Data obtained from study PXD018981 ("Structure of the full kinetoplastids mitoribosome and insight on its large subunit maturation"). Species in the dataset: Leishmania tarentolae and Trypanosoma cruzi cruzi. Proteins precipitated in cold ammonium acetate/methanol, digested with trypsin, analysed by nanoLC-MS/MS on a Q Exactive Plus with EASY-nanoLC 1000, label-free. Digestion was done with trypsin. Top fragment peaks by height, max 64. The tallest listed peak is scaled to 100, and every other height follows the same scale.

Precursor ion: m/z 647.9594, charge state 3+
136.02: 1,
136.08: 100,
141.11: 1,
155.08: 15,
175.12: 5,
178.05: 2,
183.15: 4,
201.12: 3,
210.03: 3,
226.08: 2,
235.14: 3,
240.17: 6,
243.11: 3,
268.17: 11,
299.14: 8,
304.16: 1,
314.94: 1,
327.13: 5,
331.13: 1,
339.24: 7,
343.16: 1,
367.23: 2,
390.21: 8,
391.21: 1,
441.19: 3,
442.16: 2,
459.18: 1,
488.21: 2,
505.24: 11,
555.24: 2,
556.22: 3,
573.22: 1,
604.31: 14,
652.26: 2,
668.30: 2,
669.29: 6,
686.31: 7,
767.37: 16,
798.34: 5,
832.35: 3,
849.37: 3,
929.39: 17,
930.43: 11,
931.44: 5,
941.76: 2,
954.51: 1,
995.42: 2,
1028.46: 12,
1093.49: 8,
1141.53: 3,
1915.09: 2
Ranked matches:
1) NQTDNLYYYYVDQSR [99%]
Mods: none
Chemical formula: C86H120N22O30
Precursor mass error: +1.2 ppm
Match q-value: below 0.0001
Protein's organism: Leishmania tarentolae
Observed mass: 1940.856 Da
Peaks accounted for: immonium Y = 136.08 | y1 = 175.12 | b2-NH3 = 226.08 | b2 = 243.11 | b3-NH3 = 327.13 | internal TDN = 331.13 | internal DNL = 343.16 | y3 = 390.21 | b4-NH3 = 442.16 | b4 = 459.18 | y4-NH3 = 488.21 | y4 = 505.24 | b5 = 573.22 | y5 = 604.31 | b6-H2O = 668.30 | b6-NH3 = 669.29 | b6 = 686.31 | y6 = 767.37 | b7-NH3 = 832.35 | b7 = 849.37 | y7 = 930.43 | b8-NH3 = 995.42 | y8 = 1093.49